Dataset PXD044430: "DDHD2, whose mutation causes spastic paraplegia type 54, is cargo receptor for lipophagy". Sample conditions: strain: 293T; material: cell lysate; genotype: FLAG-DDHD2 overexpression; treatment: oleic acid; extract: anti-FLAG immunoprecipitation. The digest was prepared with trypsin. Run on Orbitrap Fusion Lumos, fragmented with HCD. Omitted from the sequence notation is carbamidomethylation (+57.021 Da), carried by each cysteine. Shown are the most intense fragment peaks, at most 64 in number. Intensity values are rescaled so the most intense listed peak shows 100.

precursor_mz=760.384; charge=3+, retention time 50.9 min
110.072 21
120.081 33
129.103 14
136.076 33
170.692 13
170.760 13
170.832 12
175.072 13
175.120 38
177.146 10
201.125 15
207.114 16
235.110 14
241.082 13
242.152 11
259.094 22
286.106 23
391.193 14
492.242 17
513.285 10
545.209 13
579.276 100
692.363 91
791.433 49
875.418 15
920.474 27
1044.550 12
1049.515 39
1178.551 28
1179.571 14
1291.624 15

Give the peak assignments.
{"b(2)": 175.07, "y(1)": 175.12, "internal LS": 201.13, "internal EE-H2O": 241.08, "internal LAG": 242.15, "internal EE": 259.09, "b(3)-H2O": 286.11, "y(3)": 391.19, "y(4)": 492.24, "y(5)": 579.28, "y(6)": 692.36, "y(7)": 791.43, "b(10)": 875.42, "y(8)": 920.47, "y(9)": 1049.52, "y(10)": 1178.55, "y(11)": 1291.62}

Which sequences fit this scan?
SSEATSALAGLLEEEVLSTTDR
Conf.: almost certain

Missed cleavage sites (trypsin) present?
No missed sites.

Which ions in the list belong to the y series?
y1, y3, y4, y5, y6, y7, y8, y9, y10 and y11.